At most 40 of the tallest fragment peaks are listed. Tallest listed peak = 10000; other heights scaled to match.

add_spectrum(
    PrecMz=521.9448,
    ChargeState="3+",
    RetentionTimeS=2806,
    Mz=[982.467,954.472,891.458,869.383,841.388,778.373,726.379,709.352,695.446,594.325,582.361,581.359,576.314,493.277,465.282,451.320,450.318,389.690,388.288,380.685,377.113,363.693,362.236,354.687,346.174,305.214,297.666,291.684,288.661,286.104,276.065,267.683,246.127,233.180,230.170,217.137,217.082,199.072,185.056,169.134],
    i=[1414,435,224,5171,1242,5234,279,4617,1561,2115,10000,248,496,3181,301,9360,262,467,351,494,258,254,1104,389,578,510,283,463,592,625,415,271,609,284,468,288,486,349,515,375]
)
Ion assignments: 582.361: y2, 451.320: y1, 869.383: b5, 709.352: b4, 493.277: b2, 594.325: b3, 695.446: y3, 982.467: b6, 841.388: a5, 362.236: b1, 305.214: intact tag, 576.314: b3-H2O, 217.082: internal TD, 291.684: y2++, 954.472: a6, 276.065: internal DC[Carbamidomethyl], 199.072: internal TD-H2O, 465.282: a2, 377.113: internal TDC[Carbamidomethyl]
Ranking:
#1 [TMTpro]-GMTDC[Carbamidomethyl]LMK[TMTpro] (99%)
Chemical formula: C53[13C]14H116N12[15N]4O19S3; Monoisotopic mass: 1562.8116 Da; Mass error: +0.6 ppm; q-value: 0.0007; Species: Mus musculus; Residues whose order the peaks leave open: none

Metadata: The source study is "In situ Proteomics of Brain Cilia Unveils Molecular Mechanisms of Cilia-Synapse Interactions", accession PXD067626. Organism(s): Mus musculus. Proximity biotinylation with an Arl13b-TurboID knock-in mouse was used to map the proteome of primary cilia in brain and compare it with kidney cilia. Streptavidin-enriched biotinylated proteins from TurboID and control tissues were quantified by multiplexed TMTpro proteomics after high-pH fractionation. Digest: trypsin. The technique used to fragment the peptides was HCD.